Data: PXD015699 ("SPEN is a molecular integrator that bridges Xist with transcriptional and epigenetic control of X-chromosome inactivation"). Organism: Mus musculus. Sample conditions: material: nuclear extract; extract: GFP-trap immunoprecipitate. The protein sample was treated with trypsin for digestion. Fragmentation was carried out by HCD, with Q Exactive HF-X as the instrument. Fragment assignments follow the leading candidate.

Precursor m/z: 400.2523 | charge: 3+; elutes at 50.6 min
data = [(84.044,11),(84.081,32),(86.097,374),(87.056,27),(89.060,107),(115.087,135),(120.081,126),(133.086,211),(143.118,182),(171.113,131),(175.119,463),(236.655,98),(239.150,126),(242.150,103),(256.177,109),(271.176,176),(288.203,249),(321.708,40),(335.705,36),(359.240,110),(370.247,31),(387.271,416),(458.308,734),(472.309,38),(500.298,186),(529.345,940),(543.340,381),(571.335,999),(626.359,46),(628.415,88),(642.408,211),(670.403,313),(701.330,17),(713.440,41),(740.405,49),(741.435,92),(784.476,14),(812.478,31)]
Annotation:
175.12  y1 +R
288.20  y2 +L
387.27  y3 +V
458.31  y4 +A
529.35  y5 +A
628.42  y6 +V
256.18  b2 +VR
500.30  b4 +PF
571.34  b5 +A
670.40  b6 +V
335.71  b6²⁺
741.44  b7 +A
812.48  b8 +A
271.18  y2-NH3
370.25  y3-NH3
239.15  b2-NH3
120.08  b2-NH3²⁺
543.34  a5
642.41  a6
143.12  internal AV-CO
171.11  internal AV
242.15  internal AVA
86.10  immonium L/I
Best match: VRPFAVAAVLR - high
Precursor error: +0.4 ppm; Matched intensity: 87%; Backbone bonds with an ion: 8 of 10; From protein: Phenylalanine--tRNA ligase beta subunit (Farsb, Q9WUA2); Measured neutral mass: 1197.735 Da